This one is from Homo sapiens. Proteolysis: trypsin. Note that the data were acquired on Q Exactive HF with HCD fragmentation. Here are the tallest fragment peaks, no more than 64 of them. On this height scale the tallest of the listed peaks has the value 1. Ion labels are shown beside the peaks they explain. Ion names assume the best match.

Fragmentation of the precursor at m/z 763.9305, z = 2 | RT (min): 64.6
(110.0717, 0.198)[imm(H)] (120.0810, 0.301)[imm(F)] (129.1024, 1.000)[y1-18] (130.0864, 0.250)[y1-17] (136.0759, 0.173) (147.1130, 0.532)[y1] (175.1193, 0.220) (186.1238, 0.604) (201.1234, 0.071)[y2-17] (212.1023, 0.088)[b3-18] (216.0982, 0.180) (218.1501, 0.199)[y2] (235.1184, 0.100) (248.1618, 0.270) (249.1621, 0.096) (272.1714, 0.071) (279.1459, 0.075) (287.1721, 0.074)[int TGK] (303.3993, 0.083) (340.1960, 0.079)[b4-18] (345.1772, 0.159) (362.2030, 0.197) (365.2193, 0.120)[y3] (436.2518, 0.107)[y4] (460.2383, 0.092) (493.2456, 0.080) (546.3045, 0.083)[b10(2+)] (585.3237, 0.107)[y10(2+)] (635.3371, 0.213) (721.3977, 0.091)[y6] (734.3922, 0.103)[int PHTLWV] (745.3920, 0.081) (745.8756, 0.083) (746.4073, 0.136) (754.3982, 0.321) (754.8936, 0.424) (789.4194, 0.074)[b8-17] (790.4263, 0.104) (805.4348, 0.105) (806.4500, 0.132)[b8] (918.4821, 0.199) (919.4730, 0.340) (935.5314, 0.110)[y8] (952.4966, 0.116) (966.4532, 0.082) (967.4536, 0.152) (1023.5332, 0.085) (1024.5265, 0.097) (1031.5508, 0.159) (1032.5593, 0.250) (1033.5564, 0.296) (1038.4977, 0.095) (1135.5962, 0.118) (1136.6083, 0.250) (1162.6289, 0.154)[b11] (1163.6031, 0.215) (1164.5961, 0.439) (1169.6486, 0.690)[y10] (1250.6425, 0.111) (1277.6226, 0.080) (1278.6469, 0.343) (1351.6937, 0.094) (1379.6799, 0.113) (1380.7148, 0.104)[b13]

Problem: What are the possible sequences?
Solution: ATGKPHTLWVAFAK, probability 99%

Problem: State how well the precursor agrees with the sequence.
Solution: Computed m/z 763.9275, giving +3.9 ppm error.

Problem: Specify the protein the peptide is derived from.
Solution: Pre-mRNA-splicing factor SYF1 (XAB2, Q9HCS7), residues 390 to 403.